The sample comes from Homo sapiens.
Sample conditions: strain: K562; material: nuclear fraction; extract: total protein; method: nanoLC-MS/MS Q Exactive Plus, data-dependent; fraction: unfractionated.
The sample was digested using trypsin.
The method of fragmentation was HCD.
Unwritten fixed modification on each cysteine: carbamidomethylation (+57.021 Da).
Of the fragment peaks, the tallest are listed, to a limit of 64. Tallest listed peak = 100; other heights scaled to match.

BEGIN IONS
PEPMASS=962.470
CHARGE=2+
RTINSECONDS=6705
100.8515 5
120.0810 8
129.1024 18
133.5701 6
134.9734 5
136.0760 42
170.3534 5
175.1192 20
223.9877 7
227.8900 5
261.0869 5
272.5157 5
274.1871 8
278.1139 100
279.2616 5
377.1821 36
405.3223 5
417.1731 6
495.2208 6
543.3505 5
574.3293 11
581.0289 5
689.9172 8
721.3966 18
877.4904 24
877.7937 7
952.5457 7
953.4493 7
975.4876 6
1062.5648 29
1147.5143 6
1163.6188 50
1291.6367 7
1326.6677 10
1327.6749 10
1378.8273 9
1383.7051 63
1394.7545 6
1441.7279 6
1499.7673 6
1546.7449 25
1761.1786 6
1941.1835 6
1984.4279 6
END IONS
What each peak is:
175.1192  y1+
274.1871  y2+
574.3293  y5+
721.3966  y6+
877.4904  y8+
1062.5648  y10+
1163.6188  y11+
1326.6677  y12+
1383.7051  y13+
1546.7449  y14+
278.1139  b2+
377.1821  b3+
261.0869  b2-NH3+
953.4493  prec-NH3++
120.0810  Imm-F
136.0760  Imm-Y
1327.6749  y12+ isotope
Possible sequences:
1. YNVYGYTGQGVFSNVVR at M+1 (probable, 90%)
Share of listed intensity explained: 73%; Bond coverage: 11 of 16; Order taken from the database: Y1-N2, G8-Q9, G10-V11, S13-V15